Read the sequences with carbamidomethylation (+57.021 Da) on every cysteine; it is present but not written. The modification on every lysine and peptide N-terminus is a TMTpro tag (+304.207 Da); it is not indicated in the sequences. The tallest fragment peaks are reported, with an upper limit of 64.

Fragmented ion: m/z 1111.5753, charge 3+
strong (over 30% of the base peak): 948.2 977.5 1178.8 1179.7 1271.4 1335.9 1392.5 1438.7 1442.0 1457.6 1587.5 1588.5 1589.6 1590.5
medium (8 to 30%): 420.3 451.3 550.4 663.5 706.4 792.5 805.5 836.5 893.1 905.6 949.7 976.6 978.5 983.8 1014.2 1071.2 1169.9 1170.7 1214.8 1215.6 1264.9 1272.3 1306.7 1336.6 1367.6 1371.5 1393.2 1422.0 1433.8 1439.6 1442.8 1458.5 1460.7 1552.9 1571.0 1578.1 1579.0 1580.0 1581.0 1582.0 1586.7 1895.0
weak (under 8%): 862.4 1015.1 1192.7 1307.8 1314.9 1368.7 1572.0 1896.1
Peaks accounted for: y1 +K 451.3, y2 +V 550.4, y3 +L 663.5, y4 +E 792.5, y5 +L 905.6, y6 +A 976.6, y8 +SE 1192.7, y9 +N 1306.7, y11 +LE[+21.9819] 1571.0, y14 +PNI 1895.0, y14++ 948.2, y15++ +A 983.8, y19++ 1178.8, y21++ +GD 1264.9, y23++ +NV 1371.5, y24++ +T 1422.0, y25++ +A 1457.6, b1 +D 420.3, b4 +ATN 706.4, b5 +V 805.5, b6 +G 862.4, b7 +D 977.5, b11 1367.6, b12 +A 1438.7, b17++ 1014.2, b18++ +N 1071.2, b21++ +SEA 1214.8, b22++ +L 1271.4, b23++ +E 1335.9, b24++ +L 1392.5, b25++ +V 1442.0, y11-H2O 1552.9, b7 M+1 978.5, y9 M+1 1307.8, b11 M+1 1368.7, b12 M+1 1439.6, y11 M+1 1572.0, y14 M+1 1896.1
Potential peptides:
- DATNVGDEGGFAPNILENSEALELVK and a sodium ion in place of a proton (+21.982 Da), position not fixed by the fragments (high, 90%)
Protein match: Gamma-enolase (ENO2, P09104)
Protein positions: 203-228
Organism: Homo sapiens

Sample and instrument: Sample: Homo sapiens. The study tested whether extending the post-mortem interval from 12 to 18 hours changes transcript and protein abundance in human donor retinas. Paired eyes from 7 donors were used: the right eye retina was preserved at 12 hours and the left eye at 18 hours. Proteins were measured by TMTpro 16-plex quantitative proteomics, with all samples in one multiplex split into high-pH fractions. The protein sample was treated with trypsin for digestion. Spectra from Orbitrap Eclipse, fragmentation method CID. Expect fragment mass errors of up to 0.5 m/z.